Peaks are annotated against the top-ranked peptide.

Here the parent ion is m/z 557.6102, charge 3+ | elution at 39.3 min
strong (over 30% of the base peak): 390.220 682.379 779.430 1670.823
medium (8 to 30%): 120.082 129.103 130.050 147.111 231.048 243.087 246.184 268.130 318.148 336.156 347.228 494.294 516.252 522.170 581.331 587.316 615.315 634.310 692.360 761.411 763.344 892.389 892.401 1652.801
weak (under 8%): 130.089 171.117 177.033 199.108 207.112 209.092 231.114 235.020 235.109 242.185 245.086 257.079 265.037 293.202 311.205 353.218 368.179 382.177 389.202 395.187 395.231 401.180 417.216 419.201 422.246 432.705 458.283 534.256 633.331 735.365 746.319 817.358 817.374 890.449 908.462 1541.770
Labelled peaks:
  147.111 y1 +K
  246.184 y2 +V
  347.228 y3 +T
  494.294 y4 +F
  581.331 y5 +S
  682.379 y6 +T
  779.430 y7 +P
  390.220 y7++
  908.462 y8 +E
  242.185 b2 +KL
  763.344 b4 +C(+305.07)L
  382.177 b4++
  892.389 b5 +E
  129.103 y1-H2O
  761.411 y7-H2O
  890.449 y8-H2O
  746.319 b4-NH3
  199.108 int(PT)
  207.112 int(SF-CO)
  235.109 int(SF)
  336.156 int(TSF)
  522.170 int(LC(+305.07))
  534.256 int(PTSFT)
  120.082 imm(F)
Best hit: KLC(+305.07)LEPTSFTVK
P(correct): 85%
Not ruled out: anything else, 15%
Mods: glutathionylation on C3
Formula: C72H119N17O24S2
Theoretical neutral mass: 1669.8055 Da
Explained intensity: 54%
Order taken from the database: K1-L2, C3-L4

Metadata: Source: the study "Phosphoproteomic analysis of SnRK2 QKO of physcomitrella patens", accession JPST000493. Experimental condition: organism: Physcomitrella patens. Enzyme used for proteolysis: trypsin. Tandem mass spectra were obtained on TripleTOF 5600.